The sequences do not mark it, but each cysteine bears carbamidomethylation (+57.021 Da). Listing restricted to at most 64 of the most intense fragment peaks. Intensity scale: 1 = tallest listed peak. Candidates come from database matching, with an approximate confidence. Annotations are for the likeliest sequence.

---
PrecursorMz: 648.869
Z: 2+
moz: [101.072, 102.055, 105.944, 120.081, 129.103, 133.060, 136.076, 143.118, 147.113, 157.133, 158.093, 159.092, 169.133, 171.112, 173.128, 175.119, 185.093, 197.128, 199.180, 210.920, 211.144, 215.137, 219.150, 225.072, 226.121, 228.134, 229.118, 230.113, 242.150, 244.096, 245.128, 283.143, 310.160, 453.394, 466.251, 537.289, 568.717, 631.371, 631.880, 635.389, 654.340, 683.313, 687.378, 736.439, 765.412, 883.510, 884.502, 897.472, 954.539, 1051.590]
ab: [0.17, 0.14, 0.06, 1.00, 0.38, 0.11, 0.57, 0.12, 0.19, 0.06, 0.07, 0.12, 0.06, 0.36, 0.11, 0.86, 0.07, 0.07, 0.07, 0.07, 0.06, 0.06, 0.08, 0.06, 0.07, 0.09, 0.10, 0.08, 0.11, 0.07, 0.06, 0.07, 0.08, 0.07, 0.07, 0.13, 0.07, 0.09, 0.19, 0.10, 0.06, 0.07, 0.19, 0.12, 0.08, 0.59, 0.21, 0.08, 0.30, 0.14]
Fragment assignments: 120.081 imm. F | 143.118 a2 | 158.093 y1-NH3 | 171.112 b2 | 175.119 y1 | 230.113 int GAT | 242.150 b3 | 635.389 y5 | 736.439 y6 | 883.510 y7 | 954.539 y8
Call: LGATAFTFSLLR
Est. probability: 99%
Other possibilities: n/a
PTMs: none
Elemental formula: C61H97N15O16
Monoisotopic mass: 1295.7238 Da
Share of listed intensity explained: 45%
Backbone bonds with an ion: 7 of 11

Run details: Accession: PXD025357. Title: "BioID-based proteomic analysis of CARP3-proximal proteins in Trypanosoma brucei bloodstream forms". The sample was prepared from Trypanosoma brucei. Recorded for this sample: material: cells; time: bloodstream form. Digestion: trypsin. Acquisition was done on Q Exactive. Fragments with a clear isotope pattern were recalculated as singly charged ions.